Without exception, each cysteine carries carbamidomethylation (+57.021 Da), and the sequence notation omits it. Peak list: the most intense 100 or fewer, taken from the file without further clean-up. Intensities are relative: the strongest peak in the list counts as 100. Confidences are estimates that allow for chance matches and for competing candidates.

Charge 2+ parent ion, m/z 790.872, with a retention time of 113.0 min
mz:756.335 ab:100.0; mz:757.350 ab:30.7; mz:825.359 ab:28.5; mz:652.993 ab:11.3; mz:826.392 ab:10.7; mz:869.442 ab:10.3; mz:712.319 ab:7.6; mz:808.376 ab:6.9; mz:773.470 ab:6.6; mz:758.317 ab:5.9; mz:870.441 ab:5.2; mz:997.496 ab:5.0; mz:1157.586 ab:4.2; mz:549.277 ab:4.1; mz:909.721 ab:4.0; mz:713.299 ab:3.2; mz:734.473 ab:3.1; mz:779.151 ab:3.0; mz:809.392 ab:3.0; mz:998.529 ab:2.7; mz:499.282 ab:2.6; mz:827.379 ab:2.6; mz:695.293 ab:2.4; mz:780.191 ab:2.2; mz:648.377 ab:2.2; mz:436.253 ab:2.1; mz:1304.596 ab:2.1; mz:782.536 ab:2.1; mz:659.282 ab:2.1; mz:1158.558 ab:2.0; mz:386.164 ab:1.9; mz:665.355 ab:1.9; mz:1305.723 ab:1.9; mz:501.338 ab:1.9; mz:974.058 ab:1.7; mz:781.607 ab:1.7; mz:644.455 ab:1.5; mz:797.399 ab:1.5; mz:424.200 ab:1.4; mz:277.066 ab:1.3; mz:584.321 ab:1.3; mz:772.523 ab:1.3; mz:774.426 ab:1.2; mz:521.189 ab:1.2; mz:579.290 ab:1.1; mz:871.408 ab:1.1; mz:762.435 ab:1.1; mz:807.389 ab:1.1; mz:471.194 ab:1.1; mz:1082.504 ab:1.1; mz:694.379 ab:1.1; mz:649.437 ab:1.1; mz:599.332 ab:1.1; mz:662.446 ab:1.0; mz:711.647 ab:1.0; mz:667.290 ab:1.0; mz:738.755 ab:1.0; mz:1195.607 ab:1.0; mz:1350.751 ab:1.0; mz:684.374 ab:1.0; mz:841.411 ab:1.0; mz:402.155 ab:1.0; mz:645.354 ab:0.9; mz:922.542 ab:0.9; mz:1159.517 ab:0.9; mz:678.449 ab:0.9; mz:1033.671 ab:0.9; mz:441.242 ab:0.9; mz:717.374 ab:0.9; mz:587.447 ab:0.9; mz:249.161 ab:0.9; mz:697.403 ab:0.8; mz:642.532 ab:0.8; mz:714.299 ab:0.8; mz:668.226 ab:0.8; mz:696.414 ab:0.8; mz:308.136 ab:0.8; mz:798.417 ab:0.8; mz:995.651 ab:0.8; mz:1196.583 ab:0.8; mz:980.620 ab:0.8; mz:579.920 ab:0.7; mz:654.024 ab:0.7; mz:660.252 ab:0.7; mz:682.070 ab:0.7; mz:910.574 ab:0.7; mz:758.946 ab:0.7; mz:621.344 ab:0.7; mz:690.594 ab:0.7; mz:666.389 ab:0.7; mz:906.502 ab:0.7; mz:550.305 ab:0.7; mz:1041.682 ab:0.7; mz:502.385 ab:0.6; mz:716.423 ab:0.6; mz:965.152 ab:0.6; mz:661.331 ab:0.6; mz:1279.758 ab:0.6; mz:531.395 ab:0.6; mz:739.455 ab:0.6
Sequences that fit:
* IYFCQIPCLN[Ammonia-loss]GGR 70%
* another sequence or form 30%
Observed mass: 1579.729 Da
Interpreted peaks:
756.34  y7
757.35  y7 iso1
869.44  y8
712.32  b5
808.38  b6-NH3
870.44  y8 iso1
997.50  y9
809.39  b6-NH3 iso1
499.28  y5
695.29  b5-NH3
1304.60  y11
659.28  y6
386.16  y4
579.29  y10 2+
807.39  b6-H2O
1082.50  b8
1195.61  b9
249.16  a2

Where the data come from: Organism(s): Homo sapiens. Sample details: material: carotid atherosclerotic plaque tissue; clinical group: carotid atherosclerosis; method: SDS-PAGE in-gel tryptic digest, label-free LC-MS/MS; fraction: gel band 1. The peptides come from proteins digested with trypsin. The experiment used CID for fragmentation.